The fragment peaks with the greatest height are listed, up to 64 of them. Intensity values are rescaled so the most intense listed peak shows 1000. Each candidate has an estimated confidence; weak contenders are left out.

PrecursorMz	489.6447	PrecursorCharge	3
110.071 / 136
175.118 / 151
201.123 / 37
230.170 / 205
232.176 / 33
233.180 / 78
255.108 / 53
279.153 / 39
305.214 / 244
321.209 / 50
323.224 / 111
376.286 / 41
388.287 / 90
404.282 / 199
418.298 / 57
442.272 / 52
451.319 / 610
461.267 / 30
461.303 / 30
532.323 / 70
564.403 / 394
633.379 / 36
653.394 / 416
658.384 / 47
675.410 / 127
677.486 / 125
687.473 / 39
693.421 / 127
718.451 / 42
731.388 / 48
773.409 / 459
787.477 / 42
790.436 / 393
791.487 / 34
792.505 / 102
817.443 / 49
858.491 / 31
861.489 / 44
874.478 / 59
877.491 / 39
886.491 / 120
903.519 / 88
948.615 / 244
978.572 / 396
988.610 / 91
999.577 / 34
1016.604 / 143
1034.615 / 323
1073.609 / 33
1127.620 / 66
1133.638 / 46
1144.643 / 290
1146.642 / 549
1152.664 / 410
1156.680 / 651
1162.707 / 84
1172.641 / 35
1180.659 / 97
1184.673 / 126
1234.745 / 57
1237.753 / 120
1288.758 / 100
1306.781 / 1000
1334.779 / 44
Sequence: [TMTpro]-VDRDILK[TMTpro] - firm
PTMs: a TMTpro tag on the N-terminus and a TMTpro tag on K7
Calculated mass: 1465.9114 Da
Intensity explained: 34%
Backbone bonds with an ion: 6 of 6
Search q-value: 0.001
Protein: Lamina-associated polypeptide 2, isoforms beta/delta/epsilon/gamma (Tmpo, Q61029)
Residues: 339-345
Neutral mass: 1465.912 Da
Labelled peaks: 305.21: intact tag; 376.29: a1+; 404.28: b1+; 451.32: y1+; 532.32: y6++; 564.40: y2+; 658.38: b3-NH3+; 675.41: b3+; 677.49: y3+; 773.41: b4-NH3+; 790.44: b4+; 886.49: b5-NH3+; 903.52: b5+; 948.62: y5+; 988.61: a6+; 999.58: b6-NH3+; 1016.60: b6+

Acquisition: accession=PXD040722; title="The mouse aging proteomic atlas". The sample comes from Mus musculus. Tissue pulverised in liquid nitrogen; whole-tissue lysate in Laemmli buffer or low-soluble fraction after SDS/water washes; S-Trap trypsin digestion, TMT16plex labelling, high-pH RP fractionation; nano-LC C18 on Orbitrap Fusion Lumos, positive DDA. Sample conditions: strain: C57BL/6J; genotype: wild type; mixed in run: ages 6, 15, 24 and 30 months. Digestion enzyme: trypsin. The mass spectrometer used for acquisition was Orbitrap Fusion Lumos.